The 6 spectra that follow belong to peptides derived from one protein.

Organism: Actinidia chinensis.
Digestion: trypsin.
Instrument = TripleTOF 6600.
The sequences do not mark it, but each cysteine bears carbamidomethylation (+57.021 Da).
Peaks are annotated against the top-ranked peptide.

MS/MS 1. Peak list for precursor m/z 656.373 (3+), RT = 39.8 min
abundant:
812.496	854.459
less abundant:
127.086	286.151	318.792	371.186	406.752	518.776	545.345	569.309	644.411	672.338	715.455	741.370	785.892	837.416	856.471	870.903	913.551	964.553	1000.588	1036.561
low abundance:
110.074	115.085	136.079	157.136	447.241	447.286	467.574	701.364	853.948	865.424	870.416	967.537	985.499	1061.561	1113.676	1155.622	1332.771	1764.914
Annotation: {"545.35": "y5", "644.41": "y6", "715.46": "y7", "812.50": "y8", "406.75": "y8++", "913.55": "y9", "1000.59": "y10", "1113.68": "y11", "286.15": "b2", "741.37": "b7", "854.46": "b8", "967.54": "b9", "1155.62": "b11", "837.42": "b8-NH3", "1036.56": "b10-H2O"}
Best candidate: VWVGQNGLLSTPAVSAVIR
Estimated confidence: 99%
Next best: none

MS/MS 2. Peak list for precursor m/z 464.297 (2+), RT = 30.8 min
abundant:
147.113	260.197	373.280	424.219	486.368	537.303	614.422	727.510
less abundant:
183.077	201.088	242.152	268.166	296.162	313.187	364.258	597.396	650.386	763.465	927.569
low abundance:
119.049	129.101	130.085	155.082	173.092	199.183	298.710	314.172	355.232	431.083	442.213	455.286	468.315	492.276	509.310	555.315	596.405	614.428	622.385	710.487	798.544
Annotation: {"147.11": "y1", "260.20": "y2", "373.28": "y3", "486.37": "y4", "614.42": "y5", "727.51": "y6", "364.26": "y6++", "798.54": "y7", "201.09": "b2", "314.17": "b3", "555.32": "b5", "129.10": "y1-H2O", "130.09": "y1-NH3", "597.40": "y5-NH3", "710.49": "y6-NH3", "183.08": "b2-H2O", "296.16": "b3-H2O", "424.22": "b4-H2O", "537.30": "b5-H2O", "650.39": "b6-H2O", "763.47": "b7-H2O", "173.09": "a2", "242.15": "int(IQ)", "313.19": "int(AIQ)", "355.23": "int(IQI)", "468.32": "int(IQII)"}
Best candidate: EAIQIIIK
Estimated confidence: 99%
Next best: none

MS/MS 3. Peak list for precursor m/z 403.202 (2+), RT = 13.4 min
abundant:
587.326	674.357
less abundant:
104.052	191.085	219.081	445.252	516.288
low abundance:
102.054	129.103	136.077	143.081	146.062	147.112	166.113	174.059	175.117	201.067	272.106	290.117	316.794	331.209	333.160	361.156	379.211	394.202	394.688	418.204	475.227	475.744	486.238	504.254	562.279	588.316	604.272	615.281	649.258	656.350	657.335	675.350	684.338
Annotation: {"175.12": "y1", "331.21": "y3", "445.25": "y4", "516.29": "y5", "587.33": "y6", "674.36": "y7", "219.08": "b2", "290.12": "b3", "361.16": "b4", "656.35": "y7-H2O", "657.34": "y7-NH3", "201.07": "b2-H2O", "272.11": "b3-H2O", "191.09": "a2", "333.16": "a4", "394.20": "p-H2O++", "394.69": "p-NH3++", "143.08": "int(AA)", "104.05": "imm. M"}
Best candidate: MSAANGVR
Estimated confidence: 99%
Next best: none

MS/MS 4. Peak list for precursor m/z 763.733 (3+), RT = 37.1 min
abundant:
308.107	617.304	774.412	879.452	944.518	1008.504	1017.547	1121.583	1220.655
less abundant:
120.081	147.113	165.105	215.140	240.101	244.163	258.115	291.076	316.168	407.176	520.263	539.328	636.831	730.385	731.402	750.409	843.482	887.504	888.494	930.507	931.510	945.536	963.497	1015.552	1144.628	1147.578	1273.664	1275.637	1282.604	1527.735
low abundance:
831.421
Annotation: {"147.11": "y1", "244.16": "y2", "617.30": "y5", "730.39": "y6", "843.48": "y7", "930.51": "y8", "1017.55": "y9", "774.41": "b6", "887.50": "b7", "944.52": "b8", "1015.55": "b9", "636.83": "b11++", "120.08": "imm. F"}
Best candidate: RIFVEELGAQESSLLNCVPK
Estimated confidence: 99%
Next best: none

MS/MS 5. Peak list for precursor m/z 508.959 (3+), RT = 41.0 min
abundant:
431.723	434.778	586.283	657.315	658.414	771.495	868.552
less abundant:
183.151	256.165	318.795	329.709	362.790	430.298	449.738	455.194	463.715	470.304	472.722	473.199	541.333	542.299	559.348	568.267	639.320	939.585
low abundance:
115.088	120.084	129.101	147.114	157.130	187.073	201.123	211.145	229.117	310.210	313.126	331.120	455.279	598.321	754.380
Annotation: {"147.11": "y1", "430.30": "y4", "559.35": "y5", "658.41": "y6", "329.71": "y6++", "771.50": "y7", "868.55": "y8", "434.78": "y8++", "939.59": "y9", "470.30": "y9++", "331.12": "b3", "473.20": "b5", "586.28": "b6", "657.32": "b7", "754.38": "b8", "129.10": "y1-H2O", "541.33": "y5-H2O", "455.19": "b5-H2O", "568.27": "b6-H2O", "639.32": "b7-H2O", "201.12": "int(VE-CO)", "211.15": "int(PL)", "229.12": "int(VE)", "256.17": "int(AAL)", "310.21": "int(PLV)"}
Best candidate: DSQAALAPLVEVALK
Estimated confidence: 99%
Next best: none

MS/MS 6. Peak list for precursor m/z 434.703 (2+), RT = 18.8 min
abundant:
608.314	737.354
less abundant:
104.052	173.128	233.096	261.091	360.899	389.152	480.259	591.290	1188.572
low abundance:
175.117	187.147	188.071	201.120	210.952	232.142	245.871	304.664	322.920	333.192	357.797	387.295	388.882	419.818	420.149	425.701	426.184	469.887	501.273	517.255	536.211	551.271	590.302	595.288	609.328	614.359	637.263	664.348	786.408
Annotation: {"175.12": "y1", "232.14": "y2", "333.19": "y3", "480.26": "y4", "608.31": "y5", "304.66": "y5++", "737.35": "y6", "261.09": "b2", "389.15": "b3", "536.21": "b4", "637.26": "b5", "590.30": "y5-H2O", "591.29": "y5-NH3", "233.10": "a2", "425.70": "p-H2O++", "426.18": "p-NH3++", "104.05": "imm. M"}
Best candidate: MEQFTGR
Estimated confidence: 99%
Next best: none

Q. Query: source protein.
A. phosphoglucomutase (alpha-D-glucose-1,6-bisphosphate-dependent) (CEY00_Acc28398, A0A2R6PGP8).

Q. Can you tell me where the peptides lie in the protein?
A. EAIQIIIK (70-77), MSAANGVR (78-85), VWVGQNGLLSTPAVSAVIR (87-105), RIFVEELGAQESSLLNCVPK (240-259), DSQAALAPLVEVALK (553-567), MEQFTGR (571-577).

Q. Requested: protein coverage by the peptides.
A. 77 of 584 residues covered (13%).